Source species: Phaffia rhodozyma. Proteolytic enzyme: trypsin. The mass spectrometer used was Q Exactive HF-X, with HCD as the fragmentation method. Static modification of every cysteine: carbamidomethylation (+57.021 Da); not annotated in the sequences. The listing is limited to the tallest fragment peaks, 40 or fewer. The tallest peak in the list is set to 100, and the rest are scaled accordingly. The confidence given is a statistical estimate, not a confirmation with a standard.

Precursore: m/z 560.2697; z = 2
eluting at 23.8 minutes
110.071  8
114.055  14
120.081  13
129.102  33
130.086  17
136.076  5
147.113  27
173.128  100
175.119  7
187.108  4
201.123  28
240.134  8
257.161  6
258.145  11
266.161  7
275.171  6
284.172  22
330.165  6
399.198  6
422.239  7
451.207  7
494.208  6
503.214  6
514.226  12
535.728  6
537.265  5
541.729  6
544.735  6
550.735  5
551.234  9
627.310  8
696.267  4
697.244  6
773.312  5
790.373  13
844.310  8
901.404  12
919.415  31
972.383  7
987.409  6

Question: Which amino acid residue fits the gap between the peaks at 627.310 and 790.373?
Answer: Subtraction gives 163.063, which matches the residue mass of tyrosine (Y) (163.063).

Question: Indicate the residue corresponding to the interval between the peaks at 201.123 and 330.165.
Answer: The observed gap, 129.042, agrees with the residue mass of glutamate (E), 129.043.

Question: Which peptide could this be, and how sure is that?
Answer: TVEYIDDHK
ID confidence: very strong, 99%

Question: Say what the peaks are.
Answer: 147.113 (y1), 284.172 (y2), 399.198 (y3), 514.226 (y4), 627.310 (y5), 790.373 (y6), 919.415 (y7), 201.123 (b2), 330.165 (b3), 129.102 (y1-H2O), 130.086 (y1-NH3), 266.161 (y2-H2O), 901.404 (y7-H2O), 451.207 (y7-H2O^2), 173.128 (a2), 110.071 (Imm-H), 136.076 (Imm-Y)

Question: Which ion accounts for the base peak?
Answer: Ion a2 is the peak at m/z 173.128: the first 2 residues (TV), charge 1+, minus CO.

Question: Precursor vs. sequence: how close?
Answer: m/z calculated: 560.2695. Resulting error: +0.4 ppm.

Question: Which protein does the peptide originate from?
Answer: Protein involved in Snf1 protein kinase complex assembly (A0A0F7SNU6), residues 304 to 312.